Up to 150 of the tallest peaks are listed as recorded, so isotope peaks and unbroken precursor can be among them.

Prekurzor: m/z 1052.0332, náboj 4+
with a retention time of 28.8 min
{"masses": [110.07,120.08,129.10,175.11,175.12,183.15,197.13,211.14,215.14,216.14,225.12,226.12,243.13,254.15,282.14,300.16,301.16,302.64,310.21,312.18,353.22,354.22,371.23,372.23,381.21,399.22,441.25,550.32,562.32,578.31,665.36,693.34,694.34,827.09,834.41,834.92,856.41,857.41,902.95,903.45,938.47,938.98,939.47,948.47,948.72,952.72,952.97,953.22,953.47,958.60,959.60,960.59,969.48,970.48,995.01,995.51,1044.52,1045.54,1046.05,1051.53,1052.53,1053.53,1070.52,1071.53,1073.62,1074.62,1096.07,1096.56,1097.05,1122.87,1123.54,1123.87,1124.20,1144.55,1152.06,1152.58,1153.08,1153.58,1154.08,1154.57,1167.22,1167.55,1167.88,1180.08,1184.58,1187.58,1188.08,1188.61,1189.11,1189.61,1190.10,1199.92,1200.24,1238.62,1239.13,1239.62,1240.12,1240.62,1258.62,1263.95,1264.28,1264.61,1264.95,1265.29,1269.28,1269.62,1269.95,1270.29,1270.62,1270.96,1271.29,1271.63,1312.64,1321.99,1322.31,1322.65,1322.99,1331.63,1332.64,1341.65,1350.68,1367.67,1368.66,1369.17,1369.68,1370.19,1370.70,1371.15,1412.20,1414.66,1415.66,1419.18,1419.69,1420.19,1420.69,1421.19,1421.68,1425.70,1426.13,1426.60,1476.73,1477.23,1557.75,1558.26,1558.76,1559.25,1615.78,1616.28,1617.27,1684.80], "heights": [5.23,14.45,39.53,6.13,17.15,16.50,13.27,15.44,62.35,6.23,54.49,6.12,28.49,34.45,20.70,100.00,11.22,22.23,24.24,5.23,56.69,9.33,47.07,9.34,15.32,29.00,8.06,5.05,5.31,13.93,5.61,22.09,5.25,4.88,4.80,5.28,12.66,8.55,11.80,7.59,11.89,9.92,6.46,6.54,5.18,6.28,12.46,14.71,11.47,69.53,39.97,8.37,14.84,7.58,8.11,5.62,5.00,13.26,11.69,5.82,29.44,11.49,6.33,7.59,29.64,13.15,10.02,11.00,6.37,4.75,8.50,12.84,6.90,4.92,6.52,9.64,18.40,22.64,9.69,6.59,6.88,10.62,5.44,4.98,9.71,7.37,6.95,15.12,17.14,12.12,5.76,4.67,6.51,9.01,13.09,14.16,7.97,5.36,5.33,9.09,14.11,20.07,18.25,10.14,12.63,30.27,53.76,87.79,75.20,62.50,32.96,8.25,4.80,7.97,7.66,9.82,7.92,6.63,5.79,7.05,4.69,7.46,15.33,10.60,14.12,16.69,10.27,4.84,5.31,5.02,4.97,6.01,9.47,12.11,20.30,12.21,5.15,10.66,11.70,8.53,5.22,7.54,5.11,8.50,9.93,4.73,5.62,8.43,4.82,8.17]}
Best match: ELGVPIVMHDYLTGGFTANTTLAHYC[Carbamidomethyl]RDNGLLLHIHR - good, 90%
Modified residues: carbamidomethylation on C26
Chemical formula: C187H290N54O53S2
Calculated mass: 4204.1099 Da
Error: -1.5 ppm
Intensity explained: 36%
Bond coverage: 11 of 36
Observed mass: 4204.104 Da
Peak identities: 110.07 Imm-H, 120.08 Imm-F, 175.12 y1, 215.14 a2, 216.14 a2+i, 225.12 b2-18, 226.12 b2-18+i, 243.13 b2, 254.15 internal-GVP, 282.14 b3-18, 300.16 b3, 301.16 b3+i, 310.21 internal-VPI, 312.18 y2, 371.23 a4, 372.23 a4+i, 381.21 b4-18, 399.22 b4, 441.25 internal-PIVM, 562.32 y4, 578.31 internal-PIVMH, 856.41 b16-18(2+), 958.60 y8, 959.60 y8+i, 1122.87 y29(3+), 1152.58 y19(2+), 1153.08 y19(2+)+i, 1153.58 y19(2+)+2i, 1154.08 y19(2+)+3i, 1238.62 y21(2+), 1239.13 y21(2+)+i, 1239.62 y21(2+)+2i, 1240.12 y21(2+)+3i, 1557.75 y27(2+), 1558.26 y27(2+)+i, 1558.76 y27(2+)+2i, 1559.25 y27(2+)+3i, 1615.78 b29-17(2+), 1616.28 b29-17(2+)+i

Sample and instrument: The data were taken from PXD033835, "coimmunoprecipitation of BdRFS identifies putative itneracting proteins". Derived from Brachypodium distachyon. Sample details: material: leaf; health: healthy; extract: co-immunoprecipitation eluate, in-gel trypsin digest. The peptides result from digestion with trypsin. Spectra were recorded on Q Exactive HF using HCD fragmentation.